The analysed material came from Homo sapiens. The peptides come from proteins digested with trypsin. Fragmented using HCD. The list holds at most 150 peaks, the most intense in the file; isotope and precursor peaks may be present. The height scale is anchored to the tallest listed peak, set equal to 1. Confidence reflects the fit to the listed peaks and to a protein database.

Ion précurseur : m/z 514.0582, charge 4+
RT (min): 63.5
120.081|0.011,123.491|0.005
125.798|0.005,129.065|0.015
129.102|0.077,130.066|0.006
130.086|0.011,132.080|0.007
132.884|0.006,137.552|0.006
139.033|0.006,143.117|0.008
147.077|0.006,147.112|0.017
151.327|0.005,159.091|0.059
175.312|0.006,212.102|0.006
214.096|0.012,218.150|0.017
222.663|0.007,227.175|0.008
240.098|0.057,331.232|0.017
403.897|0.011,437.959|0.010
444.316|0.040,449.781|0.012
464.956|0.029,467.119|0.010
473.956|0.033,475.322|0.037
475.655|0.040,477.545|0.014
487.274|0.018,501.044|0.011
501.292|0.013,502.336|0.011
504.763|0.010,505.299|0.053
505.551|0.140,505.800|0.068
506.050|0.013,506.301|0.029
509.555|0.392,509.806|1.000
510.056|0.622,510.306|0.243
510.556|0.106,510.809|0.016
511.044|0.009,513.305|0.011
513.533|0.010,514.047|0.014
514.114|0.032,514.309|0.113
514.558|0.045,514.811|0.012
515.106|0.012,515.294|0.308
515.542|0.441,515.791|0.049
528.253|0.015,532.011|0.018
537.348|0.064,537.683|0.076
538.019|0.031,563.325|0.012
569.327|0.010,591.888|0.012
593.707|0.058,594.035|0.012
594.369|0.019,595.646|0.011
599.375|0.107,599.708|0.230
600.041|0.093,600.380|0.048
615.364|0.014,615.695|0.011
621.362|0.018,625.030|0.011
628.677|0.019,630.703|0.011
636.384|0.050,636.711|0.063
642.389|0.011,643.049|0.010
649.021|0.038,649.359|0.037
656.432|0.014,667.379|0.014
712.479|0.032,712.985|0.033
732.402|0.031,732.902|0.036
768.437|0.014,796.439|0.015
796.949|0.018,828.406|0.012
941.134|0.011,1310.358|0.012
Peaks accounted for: 147.11 is y1 +K, 218.15 is y2 +A, 331.23 is y3 +L, 444.32 is y4 +I, 222.66 is y4²⁺, 591.89 is y10²⁺, 712.48 is y12²⁺ +LK, 475.32 is y12³⁺, 537.35 is y13³⁺ +W, 599.38 is y14³⁺ +W, 449.78 is y14⁴⁺, 129.10 is y1-H2O, 130.09 is y1-NH3, 240.10 is b2-H2O, 667.38 is b10-NH3²⁺, 732.40 is b11-H2O²⁺, 509.56 is precursor-H2O⁴⁺, 509.81 is precursor-NH3⁴⁺, 227.18 is internal-IL, 159.09 is imm(W), 475.66 is y12³⁺ isotope, 510.06 is precursor-NH3⁴⁺ isotope, 510.31 is precursor-NH3⁴⁺ 2nd isotope, 510.56 is precursor-NH3⁴⁺ 3rd isotope, 537.68 is y13³⁺ isotope, 538.02 is y13³⁺ 2nd isotope, 712.99 is y12²⁺ isotope, 732.90 is b11-H2O²⁺ isotope
Likeliest peptide: EQWWLKLRPLMKILAK (99%)
Theoretical neutral mass: 2052.2070 Da
Observed mass: 2052.204 Da
Residues the ladder does not order: E1-Q2, L5-K6, L7-K12